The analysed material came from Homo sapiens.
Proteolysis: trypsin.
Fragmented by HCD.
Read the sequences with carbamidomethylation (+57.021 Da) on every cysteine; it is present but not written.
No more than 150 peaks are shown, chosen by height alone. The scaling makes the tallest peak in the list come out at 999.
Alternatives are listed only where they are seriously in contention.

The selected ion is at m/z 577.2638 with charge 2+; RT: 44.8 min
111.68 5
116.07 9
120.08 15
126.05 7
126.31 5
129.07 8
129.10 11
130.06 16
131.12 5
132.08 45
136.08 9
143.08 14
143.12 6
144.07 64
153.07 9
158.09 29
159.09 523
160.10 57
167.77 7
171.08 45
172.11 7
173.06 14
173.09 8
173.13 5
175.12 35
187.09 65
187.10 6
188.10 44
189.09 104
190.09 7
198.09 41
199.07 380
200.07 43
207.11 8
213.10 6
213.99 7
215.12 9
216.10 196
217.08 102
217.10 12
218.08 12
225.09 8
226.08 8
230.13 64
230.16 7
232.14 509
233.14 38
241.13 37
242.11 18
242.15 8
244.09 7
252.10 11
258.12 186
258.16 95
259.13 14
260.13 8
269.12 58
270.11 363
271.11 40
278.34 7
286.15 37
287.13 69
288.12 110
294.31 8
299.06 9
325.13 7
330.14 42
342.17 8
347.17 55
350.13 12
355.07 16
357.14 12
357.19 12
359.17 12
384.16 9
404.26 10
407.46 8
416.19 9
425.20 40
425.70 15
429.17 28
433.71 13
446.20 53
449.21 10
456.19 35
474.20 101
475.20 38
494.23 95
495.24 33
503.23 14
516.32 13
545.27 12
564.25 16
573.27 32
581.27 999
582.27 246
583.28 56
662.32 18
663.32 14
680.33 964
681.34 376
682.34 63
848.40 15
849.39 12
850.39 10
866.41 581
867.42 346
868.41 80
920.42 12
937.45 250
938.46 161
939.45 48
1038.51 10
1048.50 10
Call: N[Deamidated]TAWVSFDGR
Assignment confidence: very strong, 99%
Elemental formula: C51H72N14O17 | Precursor mass error: -6.0 ppm
Fragment annotation: {"120.08": "Imm-F", "158.09": "y1-NH3", "159.09": "Imm-W", "160.10": "Imm-W M+1", "173.06": "internal DG", "173.09": "internal TA", "175.12": "y1", "189.09": "a2", "190.09": "a2 M+1", "199.07": "b2-H2O", "200.07": "b2-H2O M+1", "215.12": "y2-NH3", "217.08": "b2", "218.08": "b2 M+1", "230.13": "internal AW-CO", "232.14": "y2", "233.14": "y2 M+1", "258.12": "internal AW", "258.16": "internal WV-CO", "259.13": "internal AW M+1", "260.13": "a3", "270.11": "b3-H2O", "271.11": "b3-H2O M+1", "286.15": "internal WV", "288.12": "b3", "330.14": "y3-NH3", "347.17": "y3", "350.13": "internal SFD", "357.19": "internal AWV", "425.20": "y7-NH3^2+", "425.70": "y7-NH3^2+ M+1", "433.71": "y7^2+", "446.20": "a4", "456.19": "b4-H2O", "474.20": "b4", "475.20": "b4 M+1", "494.23": "y4", "495.24": "y4 M+1", "545.27": "a5", "564.25": "y5-NH3", "573.27": "b5", "581.27": "y5", "582.27": "y5 M+1", "583.28": "y5 M+2", "662.32": "y6-H2O", "680.33": "y6", "681.34": "y6 M+1", "682.34": "y6 M+2", "848.40": "y7-H2O", "849.39": "y7-H2O M+1", "850.39": "y7-H2O M+2", "866.41": "y7", "867.42": "y7 M+1", "868.41": "y7 M+2", "920.42": "y8-NH3", "937.45": "y8", "938.46": "y8 M+1"}